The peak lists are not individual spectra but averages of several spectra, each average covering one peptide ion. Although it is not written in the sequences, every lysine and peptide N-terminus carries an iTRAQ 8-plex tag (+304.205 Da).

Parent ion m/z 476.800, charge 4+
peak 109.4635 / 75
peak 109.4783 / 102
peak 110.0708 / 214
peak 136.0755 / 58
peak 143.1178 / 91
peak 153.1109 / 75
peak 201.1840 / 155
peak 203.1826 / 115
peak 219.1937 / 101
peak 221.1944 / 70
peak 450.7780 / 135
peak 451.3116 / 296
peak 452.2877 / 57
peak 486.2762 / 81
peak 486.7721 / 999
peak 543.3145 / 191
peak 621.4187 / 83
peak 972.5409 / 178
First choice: ERPIGDLVVGLK - 0.90
Modified residues: only the fixed ones
Chemical formula: C72[13C]14H150N22[15N]2O23
Calculated monoisotopic mass: 1903.1716 Da
Intensity explained: 57%
Cleavages seen: 4 of 11
Protein: 3-phosphoshikimate 1-carboxyvinyltransferase, chloroplastic (At2g45300, P05466)
Protein positions: 206-217
Species: Arabidopsis thaliana
Order not shown by the fragments: E1-D6, G10-L11
Fragment annotation:
m/z 451.3116: y1
m/z 486.7721: b6^2+
m/z 543.3145: b7^2+
m/z 621.4187: y3
m/z 972.5409: b6

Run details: Taxon: Arabidopsis thaliana. The experiment used HCD for fragmentation.